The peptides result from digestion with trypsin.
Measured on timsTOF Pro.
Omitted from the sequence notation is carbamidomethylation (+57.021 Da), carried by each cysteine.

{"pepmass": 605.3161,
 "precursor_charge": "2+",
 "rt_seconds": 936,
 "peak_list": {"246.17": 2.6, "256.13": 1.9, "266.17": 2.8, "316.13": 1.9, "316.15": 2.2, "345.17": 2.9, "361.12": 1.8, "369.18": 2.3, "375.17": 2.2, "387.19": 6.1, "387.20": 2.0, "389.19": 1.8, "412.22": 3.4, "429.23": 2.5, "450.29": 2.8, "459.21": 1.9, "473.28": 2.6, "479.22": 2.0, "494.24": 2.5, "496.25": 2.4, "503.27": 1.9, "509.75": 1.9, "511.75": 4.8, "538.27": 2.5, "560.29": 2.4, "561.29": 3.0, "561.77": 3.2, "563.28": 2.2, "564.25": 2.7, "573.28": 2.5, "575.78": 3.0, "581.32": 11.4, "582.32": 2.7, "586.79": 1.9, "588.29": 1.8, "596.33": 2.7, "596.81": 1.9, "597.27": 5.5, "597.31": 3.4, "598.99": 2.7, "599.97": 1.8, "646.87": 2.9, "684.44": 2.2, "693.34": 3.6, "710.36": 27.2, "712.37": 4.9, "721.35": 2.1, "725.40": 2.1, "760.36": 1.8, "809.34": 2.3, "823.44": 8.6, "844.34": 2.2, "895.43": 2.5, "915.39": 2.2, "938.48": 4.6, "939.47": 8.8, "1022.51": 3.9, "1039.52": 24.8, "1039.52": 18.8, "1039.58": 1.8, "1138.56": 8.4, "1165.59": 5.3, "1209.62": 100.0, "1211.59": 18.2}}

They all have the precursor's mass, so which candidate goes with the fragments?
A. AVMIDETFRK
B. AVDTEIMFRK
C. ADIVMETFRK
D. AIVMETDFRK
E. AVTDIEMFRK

E, which is AVTDIEMFRK.

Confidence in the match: 99%
Fragment annotation:
b4-H2O: 369.18
b4: 387.19
y6^2: 412.22
int VTDI: 429.23
y3: 450.29
int TDIE: 459.21
y8-NH3^2: 511.75
y9-NH3^2: 561.29
y4: 581.32
parent-NH3^2: 596.81
y5-NH3: 693.34
y5: 710.36
b7: 760.36
y6: 823.44
y7: 938.48
y8-NH3: 1022.51
y8: 1039.52
parent: 1209.62